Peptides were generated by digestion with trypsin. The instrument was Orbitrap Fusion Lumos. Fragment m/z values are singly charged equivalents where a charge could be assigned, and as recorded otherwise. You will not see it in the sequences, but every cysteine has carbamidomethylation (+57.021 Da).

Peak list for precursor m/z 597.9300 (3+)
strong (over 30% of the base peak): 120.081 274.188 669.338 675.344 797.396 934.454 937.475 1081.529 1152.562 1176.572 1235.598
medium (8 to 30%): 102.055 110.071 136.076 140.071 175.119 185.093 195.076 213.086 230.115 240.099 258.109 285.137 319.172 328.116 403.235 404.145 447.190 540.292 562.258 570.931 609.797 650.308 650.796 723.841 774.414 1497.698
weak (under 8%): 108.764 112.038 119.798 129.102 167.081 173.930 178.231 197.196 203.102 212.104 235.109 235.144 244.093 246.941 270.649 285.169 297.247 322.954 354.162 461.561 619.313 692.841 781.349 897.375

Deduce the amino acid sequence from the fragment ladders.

In neutral form, the 3+ precursor at m/z 597.9300 has a mass of 1790.768 Da.

y ladder, read from the C-terminal end, beginning with water plus a proton (19.018):
y1 175.119: +156.101 = R
y2 274.188: +99.069 = V
y3 403.235: +129.047 = E
y4 540.292: +137.057 = H
y5 669.338: +129.046 = E
y6 797.396: +128.058 = Q
y7 934.454: +137.058 = H
y8 1081.529: +147.075 = F
y9 1152.562: +71.033 = A
Between the last y ion and the whole peptide (MH+): 639.21 = a gap (residues unknown)

Putting the steps together: <639.21>AFHQEHEVR. This is not a full sequence.

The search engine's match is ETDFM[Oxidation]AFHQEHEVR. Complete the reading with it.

ETDFM[Oxidation] accounts for the 639.21 gap (calc. 639.221).
Peptide mass: 1790.768 Da (calculated).

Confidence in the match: 0.99
Peak identities: a1 (102.055) | imm. H (110.071) | imm. F (120.081) | y1 (175.119) | a2 (203.102) | b2-H2O (213.086) | int(QE-CO) (230.115) | int(QE-H2O) (240.099) | int(QE) (258.109) | y4^2 (270.649) | y2 (274.188) | int(FH) (285.137) | b3-H2O (328.116) | y3 (403.235) | y4 (540.292) | y10^2 (650.308) | y5 (669.338) | y11^2 (723.841) | y12^2 (781.349) | y6 (797.396) | y7 (934.454) | y8 (1081.529) | y9 (1152.562) | y10-CH4SO (1235.598) | y12-CH4SO (1497.698)